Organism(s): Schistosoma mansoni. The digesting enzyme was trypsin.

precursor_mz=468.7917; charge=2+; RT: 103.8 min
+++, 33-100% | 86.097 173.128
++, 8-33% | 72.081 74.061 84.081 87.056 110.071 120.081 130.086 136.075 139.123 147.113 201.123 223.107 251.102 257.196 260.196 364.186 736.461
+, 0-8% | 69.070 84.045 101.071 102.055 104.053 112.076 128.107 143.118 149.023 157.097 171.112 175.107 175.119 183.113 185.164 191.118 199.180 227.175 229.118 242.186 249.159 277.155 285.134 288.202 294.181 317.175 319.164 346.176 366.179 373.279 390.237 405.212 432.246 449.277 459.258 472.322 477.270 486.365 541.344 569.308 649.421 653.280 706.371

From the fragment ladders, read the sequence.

Converting the precursor at m/z 468.7917 (2+) to neutral mass gives 935.569 Da.

With water plus a proton (19.018) as the starting point, the y ladder from the C-terminus reads:
y1 147.113: +128.095 = K
y2 260.196: +113.083 = L/I
y3 373.279: +113.083 = L/I
y4 486.365: +113.086 = L/I
y5 649.421: +163.056 = Y
y6 736.461: +87.040 = S
Last y -> MH+ (whole peptide): 200.12 = perhaps L/I + S, or T + V (order unknown)

So far the sequence reads <200.12>SYLLLK, with masses in place of the unread parts. L stands for leucine or isoleucine, which have the same mass.

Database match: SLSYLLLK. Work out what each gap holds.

200.12: SL, 200.116 by calculation
Total: 935.569 Da calculated, 935.569 Da from the precursor.

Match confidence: 99%
Peak annotations:
- a2, 173.128
- Imm-L/I, 86.097
- int. LSY, 364.186
- int. SY, 251.102
- y1-NH3, 130.086
- y1, 147.113
- b2, 201.123
- y2, 260.196
- Imm-K-NH3, 84.081
- Imm-Y, 136.075
- y6, 736.461
- int. SY-CO, 223.107
- y3, 373.279
- int. LL-CO, 199.180
- int. LSYL, 477.270
- int. LL, 227.175
- int. YL, 277.155
- y4, 486.365
- int. LSY-H2O, 346.176
- y2-H2O, 242.186
- int. YLL, 390.237
- y5, 649.421
- int. YL-CO, 249.159
- b2-H2O, 183.113